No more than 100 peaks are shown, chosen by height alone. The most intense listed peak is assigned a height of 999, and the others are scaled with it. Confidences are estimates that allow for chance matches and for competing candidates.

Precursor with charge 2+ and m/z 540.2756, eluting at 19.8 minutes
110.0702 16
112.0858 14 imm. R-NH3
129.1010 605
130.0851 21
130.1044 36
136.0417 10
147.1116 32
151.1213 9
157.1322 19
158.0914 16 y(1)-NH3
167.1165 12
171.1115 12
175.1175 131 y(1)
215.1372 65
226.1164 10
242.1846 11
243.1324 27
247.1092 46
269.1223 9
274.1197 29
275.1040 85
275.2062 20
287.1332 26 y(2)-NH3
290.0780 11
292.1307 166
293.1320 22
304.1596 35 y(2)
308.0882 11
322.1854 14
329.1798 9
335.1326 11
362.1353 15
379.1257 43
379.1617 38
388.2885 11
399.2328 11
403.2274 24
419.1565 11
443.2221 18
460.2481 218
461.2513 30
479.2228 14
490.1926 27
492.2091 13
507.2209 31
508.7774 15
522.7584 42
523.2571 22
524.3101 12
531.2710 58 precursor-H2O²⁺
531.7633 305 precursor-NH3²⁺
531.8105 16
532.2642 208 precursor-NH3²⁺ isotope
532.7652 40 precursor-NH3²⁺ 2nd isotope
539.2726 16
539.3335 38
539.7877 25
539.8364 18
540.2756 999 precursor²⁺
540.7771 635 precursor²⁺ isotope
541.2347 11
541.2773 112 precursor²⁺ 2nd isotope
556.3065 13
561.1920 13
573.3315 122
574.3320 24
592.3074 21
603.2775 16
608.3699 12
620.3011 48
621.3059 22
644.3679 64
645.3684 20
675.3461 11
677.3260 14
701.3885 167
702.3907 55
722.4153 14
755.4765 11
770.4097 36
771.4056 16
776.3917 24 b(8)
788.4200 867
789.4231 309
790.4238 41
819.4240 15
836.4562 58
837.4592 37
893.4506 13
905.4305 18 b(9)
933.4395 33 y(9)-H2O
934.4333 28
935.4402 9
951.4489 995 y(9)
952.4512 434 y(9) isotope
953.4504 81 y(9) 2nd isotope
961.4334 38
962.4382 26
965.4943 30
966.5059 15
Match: KVSM[+15.9949]LSGGER (85%) / something else (15%)
Calculated monoisotopic mass: 1078.5441 Da; Precursor mass error: -6.9 ppm; Backbone bonds with an ion: 3 of 9; Protein: Energy-dependent translational throttle protein EttA (ettA, A5FFT5); Observed mass: 1078.537 Da; Residues the ladder does not order: V2-G8

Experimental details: Organism(s): Flavobacterium johnsoniae UW101. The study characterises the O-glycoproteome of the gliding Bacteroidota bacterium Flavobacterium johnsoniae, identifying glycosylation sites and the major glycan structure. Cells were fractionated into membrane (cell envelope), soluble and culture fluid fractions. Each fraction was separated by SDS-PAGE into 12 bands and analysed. Sample details: strain: UW101; material: soluble fraction; extract: SDS-PAGE gel bands, trypsin digest. enzyme=trypsin. Which instrument? Orbitrap Fusion Lumos.